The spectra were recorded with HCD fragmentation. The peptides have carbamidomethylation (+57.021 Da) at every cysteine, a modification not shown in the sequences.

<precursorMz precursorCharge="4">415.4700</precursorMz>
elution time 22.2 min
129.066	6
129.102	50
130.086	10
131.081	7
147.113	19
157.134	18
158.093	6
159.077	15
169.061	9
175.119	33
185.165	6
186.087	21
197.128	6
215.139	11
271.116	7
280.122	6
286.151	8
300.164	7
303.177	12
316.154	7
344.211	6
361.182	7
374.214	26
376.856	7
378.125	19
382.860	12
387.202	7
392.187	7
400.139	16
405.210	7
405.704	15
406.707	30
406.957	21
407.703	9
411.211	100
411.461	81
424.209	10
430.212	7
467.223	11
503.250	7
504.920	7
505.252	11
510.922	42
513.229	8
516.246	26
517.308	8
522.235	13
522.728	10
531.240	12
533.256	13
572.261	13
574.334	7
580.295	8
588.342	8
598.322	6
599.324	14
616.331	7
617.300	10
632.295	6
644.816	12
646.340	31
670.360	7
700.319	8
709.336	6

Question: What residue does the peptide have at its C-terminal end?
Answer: Arginine (R)

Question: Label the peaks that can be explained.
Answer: 158.093 -> y1-17; 175.119 -> y1; 286.151 -> y2-17; 303.177 -> y2; 374.214 -> y3; 387.202 -> y9(3+); 411.211 -> p-17(4+); 411.461 -> p-17(4+) M+1; 430.212 -> y10(3+); 510.922 -> y12(3+); 516.246 -> y8(2+); 580.295 -> y9(2+); 632.295 -> y5; 644.816 -> y10(2+); 709.336 -> y11(2+)

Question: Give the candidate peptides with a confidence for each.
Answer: KLEEKDRQEEAQR, 0.99

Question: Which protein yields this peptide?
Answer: Ubiquitin carboxyl-terminal hydrolase 8 (USP8, P40818), residues 121 to 133.

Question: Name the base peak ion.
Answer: The peak at m/z 411.211 comes from p-17(4+), that is, the whole peptide after loss of ammonia.